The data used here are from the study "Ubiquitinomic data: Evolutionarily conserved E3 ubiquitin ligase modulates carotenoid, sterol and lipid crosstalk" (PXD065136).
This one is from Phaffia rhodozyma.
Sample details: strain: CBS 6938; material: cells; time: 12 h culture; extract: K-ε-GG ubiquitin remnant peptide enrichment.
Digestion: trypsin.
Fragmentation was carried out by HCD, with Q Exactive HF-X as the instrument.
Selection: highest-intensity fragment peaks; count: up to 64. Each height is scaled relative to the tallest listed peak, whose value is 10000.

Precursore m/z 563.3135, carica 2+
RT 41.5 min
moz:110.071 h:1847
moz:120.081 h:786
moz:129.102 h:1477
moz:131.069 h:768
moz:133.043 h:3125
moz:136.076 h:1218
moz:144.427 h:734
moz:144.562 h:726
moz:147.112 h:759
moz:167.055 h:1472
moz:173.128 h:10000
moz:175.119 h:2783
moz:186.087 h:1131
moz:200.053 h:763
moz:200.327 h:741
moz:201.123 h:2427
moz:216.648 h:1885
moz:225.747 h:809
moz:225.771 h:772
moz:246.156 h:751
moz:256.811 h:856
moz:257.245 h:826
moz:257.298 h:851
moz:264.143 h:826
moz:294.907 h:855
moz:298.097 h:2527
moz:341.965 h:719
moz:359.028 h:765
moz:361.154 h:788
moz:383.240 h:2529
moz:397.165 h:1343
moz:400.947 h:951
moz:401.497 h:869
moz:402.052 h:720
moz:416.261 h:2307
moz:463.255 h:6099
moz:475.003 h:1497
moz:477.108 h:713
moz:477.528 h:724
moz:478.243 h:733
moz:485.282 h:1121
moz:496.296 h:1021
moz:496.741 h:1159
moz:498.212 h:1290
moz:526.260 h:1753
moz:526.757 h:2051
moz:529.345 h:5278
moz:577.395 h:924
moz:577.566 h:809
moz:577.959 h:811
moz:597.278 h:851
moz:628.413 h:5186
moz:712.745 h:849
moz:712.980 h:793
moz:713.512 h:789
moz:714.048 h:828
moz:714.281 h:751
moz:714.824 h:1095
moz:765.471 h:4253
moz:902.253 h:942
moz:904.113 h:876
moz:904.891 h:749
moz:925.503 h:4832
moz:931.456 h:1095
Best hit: TVC[+57.0215]HVLGLAR
Match probability: 99%
Alternatives: -
Molecular formula: C48H84N16O13S
Share of listed intensity explained: 57%
Bonds covered: 7 of 9
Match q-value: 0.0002
Stretches of unproven order: T1-V2, G7-L8
Matched peaks: a2+ at 173.128, y8++ at 463.255, y5+ at 529.345, y6+ at 628.413, y8+ at 925.503, y7+ at 765.471, C(cam) immonium at 133.043, y1+ at 175.119, y7++ at 383.240, internal C[+57.0215]H at 298.097, b2+ at 201.123, y4+ at 416.261, H immonium at 110.071, internal VC[+57.0215]H at 397.165, b4+ at 498.212, b5+ at 597.278, b3+ at 361.154, y2+ at 246.156